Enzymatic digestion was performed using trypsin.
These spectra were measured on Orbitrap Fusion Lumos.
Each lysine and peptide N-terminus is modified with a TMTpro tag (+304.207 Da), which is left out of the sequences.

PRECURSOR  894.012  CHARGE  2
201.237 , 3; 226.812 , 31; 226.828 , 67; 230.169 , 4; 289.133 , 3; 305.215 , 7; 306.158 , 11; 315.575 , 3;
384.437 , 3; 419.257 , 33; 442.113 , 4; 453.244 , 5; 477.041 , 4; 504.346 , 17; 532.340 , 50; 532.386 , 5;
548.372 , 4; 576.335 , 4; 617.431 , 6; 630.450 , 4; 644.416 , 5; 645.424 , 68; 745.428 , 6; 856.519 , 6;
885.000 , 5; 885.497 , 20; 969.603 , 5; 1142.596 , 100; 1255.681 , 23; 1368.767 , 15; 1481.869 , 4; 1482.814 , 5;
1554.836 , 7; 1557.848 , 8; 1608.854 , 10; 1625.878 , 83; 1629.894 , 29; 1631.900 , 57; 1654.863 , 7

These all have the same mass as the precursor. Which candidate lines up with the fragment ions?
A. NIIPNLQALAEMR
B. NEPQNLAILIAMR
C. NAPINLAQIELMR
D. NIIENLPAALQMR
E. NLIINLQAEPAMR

NIIPNLQALAEMR, listed as A. Matched b and y ions per candidate: 10 for A, 4 for B, 4 for C, 8 for D and 8 for E.

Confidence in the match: 0.99
Marked peaks: {"y2-NH3": 289.133, "tag ion": 305.215, "y2": 306.158, "b1": 419.257, "int(PNLQ)": 453.244, "a2": 504.346, "b2": 532.340, "a3": 617.431, "b3": 645.424, "b5": 856.519, "precursor-H2O++": 885.000, "precursor-NH3++": 885.497, "b6": 969.603, "y10": 1142.596, "y11": 1255.681, "y12": 1368.767, "b11": 1481.869}